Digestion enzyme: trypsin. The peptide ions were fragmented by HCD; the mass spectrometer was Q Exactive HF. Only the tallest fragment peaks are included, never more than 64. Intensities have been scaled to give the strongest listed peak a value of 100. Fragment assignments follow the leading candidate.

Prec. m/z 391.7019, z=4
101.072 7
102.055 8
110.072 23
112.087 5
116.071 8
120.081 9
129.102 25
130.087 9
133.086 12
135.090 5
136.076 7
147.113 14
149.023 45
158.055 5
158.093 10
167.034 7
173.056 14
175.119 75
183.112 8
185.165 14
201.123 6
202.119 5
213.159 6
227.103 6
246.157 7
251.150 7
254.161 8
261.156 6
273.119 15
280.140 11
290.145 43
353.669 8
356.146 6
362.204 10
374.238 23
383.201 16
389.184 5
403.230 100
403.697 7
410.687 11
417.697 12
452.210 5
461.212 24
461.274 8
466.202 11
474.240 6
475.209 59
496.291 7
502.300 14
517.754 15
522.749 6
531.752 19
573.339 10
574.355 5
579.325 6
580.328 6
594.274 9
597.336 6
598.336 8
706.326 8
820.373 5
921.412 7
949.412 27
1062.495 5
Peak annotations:
175.119	y(1)+
290.145	y(2)+
403.230	y(3)+
202.119	y(3)++
502.300	y(4)+
173.056	b(2)+
594.274	b(6)+
820.373	b(8)+
410.687	b(8)++
949.412	b(9)+
475.209	b(9)++
1062.495	b(10)+
531.752	b(10)++
158.093	y(1)-NH3+
273.119	y(2)-NH3+
466.202	b(9)-H2O++
522.749	b(10)-H2O++
921.412	a(9)+
185.165	int. LV-CO
213.159	int. LV
227.103	int. PE
254.161	int. RP
356.146	int. PEE
383.201	int. RPE
102.055	immonium E
110.072	immonium H
112.087	immonium R-NH3
Likeliest peptide: DGAGHRPEELVIDR
Reliability: confident, 99%
Mods: none; Formula: C65H106N22O23; Theoretical neutral mass: 1562.7801 Da; Precursor error: -1.0 ppm; Matched intensity: 58%; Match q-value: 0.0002; Measured neutral mass: 1562.778 Da; Order taken from the database: D1-G2, A3-R6, P7-E8